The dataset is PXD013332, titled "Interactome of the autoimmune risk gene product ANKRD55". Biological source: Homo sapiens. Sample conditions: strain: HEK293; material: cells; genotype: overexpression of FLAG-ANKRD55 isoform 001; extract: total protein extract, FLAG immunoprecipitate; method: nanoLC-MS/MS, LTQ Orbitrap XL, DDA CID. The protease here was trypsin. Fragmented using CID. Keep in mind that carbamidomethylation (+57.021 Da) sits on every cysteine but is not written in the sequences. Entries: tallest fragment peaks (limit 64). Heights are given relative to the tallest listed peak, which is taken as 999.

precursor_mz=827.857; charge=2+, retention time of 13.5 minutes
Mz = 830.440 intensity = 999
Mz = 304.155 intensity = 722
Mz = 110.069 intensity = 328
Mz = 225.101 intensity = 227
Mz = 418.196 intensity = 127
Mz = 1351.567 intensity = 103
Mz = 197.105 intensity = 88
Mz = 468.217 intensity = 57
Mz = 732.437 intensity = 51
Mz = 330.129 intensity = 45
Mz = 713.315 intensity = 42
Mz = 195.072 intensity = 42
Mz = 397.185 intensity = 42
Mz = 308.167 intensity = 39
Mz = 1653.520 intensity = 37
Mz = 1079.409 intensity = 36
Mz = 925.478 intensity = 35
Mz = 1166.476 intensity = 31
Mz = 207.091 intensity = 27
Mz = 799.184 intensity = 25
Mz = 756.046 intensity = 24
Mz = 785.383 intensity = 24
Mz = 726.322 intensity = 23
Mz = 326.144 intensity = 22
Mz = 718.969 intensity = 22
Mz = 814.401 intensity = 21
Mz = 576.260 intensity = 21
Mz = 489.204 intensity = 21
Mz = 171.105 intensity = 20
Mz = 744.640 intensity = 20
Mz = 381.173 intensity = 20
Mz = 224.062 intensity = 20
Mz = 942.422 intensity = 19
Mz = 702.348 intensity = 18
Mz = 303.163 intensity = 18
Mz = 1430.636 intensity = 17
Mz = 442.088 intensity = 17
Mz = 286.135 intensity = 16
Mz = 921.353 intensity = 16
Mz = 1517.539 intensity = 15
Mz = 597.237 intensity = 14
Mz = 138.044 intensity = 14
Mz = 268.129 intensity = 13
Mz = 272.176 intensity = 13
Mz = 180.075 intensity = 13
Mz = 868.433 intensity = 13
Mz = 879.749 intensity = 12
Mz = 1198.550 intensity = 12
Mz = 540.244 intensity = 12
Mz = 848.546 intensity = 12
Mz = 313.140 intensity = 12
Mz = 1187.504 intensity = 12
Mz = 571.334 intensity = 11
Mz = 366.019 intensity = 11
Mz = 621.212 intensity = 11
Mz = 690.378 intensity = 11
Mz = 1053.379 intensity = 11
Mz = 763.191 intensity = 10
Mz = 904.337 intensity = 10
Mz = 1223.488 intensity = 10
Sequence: HSTAAEESEHSANPTS, very strong
Molecular formula: C65H99N21O30
Share of listed intensity explained: 52%
Cleavages seen: 10 of 15
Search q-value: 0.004
Taxon: Homo sapiens
Observed mass: 1653.699 Da
Termini: one end was not made by the enzyme
Stretches of unproven order: H1-S2, S8-E9, P14-S16
Fragment ions:
immonium H: 110.069
a2: 197.105
b2-H2O: 207.091
b2: 225.101
y3-H2O: 286.135
y3: 304.155
b3: 326.144
int(AEE): 330.129
b4: 397.185
y4: 418.196
b5: 468.217
y6: 576.260
y7: 713.315
b7: 726.322
b11: 1166.476
y11: 1187.504
b13: 1351.567
y14: 1430.636